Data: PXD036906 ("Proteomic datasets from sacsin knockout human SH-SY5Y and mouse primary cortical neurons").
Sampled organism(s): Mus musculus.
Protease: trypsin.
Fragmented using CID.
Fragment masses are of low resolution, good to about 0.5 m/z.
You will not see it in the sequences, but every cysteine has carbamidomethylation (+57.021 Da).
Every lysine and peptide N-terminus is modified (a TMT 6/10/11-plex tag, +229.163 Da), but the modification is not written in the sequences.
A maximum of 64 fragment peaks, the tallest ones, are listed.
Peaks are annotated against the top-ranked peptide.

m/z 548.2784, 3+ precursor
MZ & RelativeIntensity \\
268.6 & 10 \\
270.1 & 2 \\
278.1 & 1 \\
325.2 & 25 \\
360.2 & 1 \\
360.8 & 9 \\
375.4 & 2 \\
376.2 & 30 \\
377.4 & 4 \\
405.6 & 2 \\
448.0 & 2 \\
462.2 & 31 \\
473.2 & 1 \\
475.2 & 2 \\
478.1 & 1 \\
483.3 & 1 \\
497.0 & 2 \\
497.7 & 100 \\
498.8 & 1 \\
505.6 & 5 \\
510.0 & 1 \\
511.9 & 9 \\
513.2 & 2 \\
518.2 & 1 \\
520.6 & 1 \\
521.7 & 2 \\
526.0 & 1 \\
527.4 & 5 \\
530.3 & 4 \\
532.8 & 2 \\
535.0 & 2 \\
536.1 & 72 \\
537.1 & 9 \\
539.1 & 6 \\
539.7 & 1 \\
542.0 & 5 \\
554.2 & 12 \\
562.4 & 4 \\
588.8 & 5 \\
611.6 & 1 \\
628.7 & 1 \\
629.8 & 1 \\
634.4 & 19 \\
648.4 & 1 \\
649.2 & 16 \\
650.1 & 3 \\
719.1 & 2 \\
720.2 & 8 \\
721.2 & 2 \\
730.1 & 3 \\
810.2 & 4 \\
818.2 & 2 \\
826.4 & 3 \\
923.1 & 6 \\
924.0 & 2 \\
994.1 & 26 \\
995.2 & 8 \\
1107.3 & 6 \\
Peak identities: {"268.6": "y2++", "325.2": "y3++", "360.8": "y4++ or b1", "376.2": "y1", "377.4": "y1 13C", "462.2": "b5++", "497.7": "b6++", "536.1": "y2", "537.1": "y2 13C", "554.2": "b7++", "634.4": "b8++", "649.2": "y3", "650.1": "y3 13C", "720.2": "y4", "721.2": "y4 13C", "810.2": "b4", "923.1": "b5", "924.0": "b5 13C", "994.1": "b6", "995.2": "b6 13C", "1107.3": "b7"}
Peptide candidates:
1) MCCELALCK 99%
Theoretical neutral mass: 1641.8117 Da; Precursor mass error: +1.0 ppm; Bond coverage: 5 of 8; Protein match: Ras/Rap GTPase-activating protein SynGAP (Syngap1, F6SEU4); Location: 545-553; Neutral mass: 1641.813 Da; Stretches of unproven order: M1-E4